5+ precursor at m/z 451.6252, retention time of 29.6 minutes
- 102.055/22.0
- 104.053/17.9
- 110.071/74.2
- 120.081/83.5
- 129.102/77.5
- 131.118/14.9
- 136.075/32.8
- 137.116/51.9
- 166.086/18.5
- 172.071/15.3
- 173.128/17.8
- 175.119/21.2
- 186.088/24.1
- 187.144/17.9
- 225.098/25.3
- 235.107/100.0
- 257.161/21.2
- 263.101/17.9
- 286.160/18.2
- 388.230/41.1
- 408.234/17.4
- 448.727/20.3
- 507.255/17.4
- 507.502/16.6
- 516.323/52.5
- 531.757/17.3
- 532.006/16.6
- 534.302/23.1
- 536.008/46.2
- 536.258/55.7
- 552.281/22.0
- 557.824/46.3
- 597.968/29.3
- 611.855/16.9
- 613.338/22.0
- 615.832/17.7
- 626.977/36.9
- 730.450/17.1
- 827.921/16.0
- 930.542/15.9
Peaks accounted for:
y1+ +R	175.119
y3+ +NV	388.230
y4+ +K	516.323
y6+ +TI	730.450
y8+ +AE	930.542
y9++ +H	534.302
y10++ +Y	615.832
y14++	827.921
y14+++	552.281
y15+++ +H	597.968
y16+++ +S	626.977
y2-NH3+	257.161
SH internal	225.098
FS internal	235.107
N(deam)F internal	263.101
imm. E	102.055
imm. H	110.071
imm. F	120.081
imm. Y	136.075
Possible identities:
#1 LN(deam)FSHGTHEYHAETIKNVR | 0.99
Chemical formula: C99H148N30O31
Calculated monoisotopic mass: 2253.0927 Da
Share of listed intensity explained: 54%
Backbone bonds with an ion: 10 of 18
From protein: Pyruvate kinase PKM (PKM, P14618)
Location: 74-92
Protein's organism: Homo sapiens
Precursor neutral mass: 2253.090 Da
Order not fixed by the main ion series: L1-F3, G6-E9, A12-E13, T14-I15, N17-V18

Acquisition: Taxonomy: Homo sapiens. Recorded for this sample: material: cell lysate; method: SILAC, Q Exactive; silac pair: MCF-10A vs MCF-7. Protease: trypsin. Acquired with HCD fragmentation.